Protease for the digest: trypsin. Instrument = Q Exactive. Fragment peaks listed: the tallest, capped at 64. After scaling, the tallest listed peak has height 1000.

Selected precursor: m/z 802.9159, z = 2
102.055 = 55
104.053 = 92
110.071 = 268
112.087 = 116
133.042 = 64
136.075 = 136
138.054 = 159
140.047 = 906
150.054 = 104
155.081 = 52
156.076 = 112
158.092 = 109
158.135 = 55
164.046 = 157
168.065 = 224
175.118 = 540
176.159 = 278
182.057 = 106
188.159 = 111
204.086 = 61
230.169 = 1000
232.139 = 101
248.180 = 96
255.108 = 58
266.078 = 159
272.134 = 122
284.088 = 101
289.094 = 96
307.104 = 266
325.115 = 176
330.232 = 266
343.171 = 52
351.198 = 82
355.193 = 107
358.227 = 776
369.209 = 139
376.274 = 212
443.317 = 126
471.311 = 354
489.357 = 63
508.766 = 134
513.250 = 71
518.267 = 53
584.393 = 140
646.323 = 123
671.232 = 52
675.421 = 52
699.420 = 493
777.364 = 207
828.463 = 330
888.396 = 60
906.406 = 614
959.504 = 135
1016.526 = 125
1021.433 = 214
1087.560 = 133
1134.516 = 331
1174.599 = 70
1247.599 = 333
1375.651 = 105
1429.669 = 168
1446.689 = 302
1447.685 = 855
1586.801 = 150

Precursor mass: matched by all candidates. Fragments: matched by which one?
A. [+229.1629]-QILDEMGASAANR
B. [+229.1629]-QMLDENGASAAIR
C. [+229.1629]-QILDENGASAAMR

Selected: A, [+229.1629]-QILDEMGASAANR.

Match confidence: high, 99%
Peak identities: [(175.118, "y1"), (518.267, "y5"), (646.323, "y7"), (777.364, "y8"), (906.406, "y9"), (1021.433, "y10"), (1134.516, "y11"), (1247.599, "y12"), (358.227, "b1"), (471.311, "b2"), (584.393, "b3"), (699.420, "b4"), (828.463, "b5"), (959.504, "b6"), (1016.526, "b7"), (1087.560, "b8"), (1174.599, "b9"), (158.092, "y1-NH3"), (272.134, "y2-NH3"), (343.171, "y3-NH3"), (888.396, "y9-H2O"), (330.232, "a1"), (443.317, "a2"), (102.055, "E immonium"), (104.053, "M immonium"), (112.087, "R-NH3 immonium"), (230.169, "intact tag")]